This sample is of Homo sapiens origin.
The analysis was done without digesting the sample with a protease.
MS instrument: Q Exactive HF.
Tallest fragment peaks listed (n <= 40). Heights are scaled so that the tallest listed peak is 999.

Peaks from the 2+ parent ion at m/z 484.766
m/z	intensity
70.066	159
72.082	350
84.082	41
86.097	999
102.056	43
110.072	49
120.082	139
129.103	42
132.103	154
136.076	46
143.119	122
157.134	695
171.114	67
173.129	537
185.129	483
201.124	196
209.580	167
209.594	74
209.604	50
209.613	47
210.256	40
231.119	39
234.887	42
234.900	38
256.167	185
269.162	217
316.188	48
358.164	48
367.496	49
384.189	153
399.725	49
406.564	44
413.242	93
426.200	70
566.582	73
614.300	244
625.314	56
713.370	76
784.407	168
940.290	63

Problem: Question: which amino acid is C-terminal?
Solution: It is leucine or isoleucine (L/I).

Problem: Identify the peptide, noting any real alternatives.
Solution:
1) ALAVMVDHL (99%)

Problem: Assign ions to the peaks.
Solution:
- imm(L/I), 86.097
- a2, 157.134
- b2, 185.129
- imm(V), 72.082
- y5, 614.300
- y2, 269.162
- b3, 256.167
- y7, 784.407
- y1, 132.103
- y3, 384.189
- internal AV-CO, 143.119
- y6, 713.370
- internal AV, 171.114
- imm(H), 110.072
- internal VM, 231.119

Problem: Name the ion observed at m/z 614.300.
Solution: For m/z 614.300, the assignment is y5: the last 5 residues (MVDHL), charge 1+.

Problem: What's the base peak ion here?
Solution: m/z 86.097 is identified as imm(L/I), representing the immonium ion of leucine or isoleucine.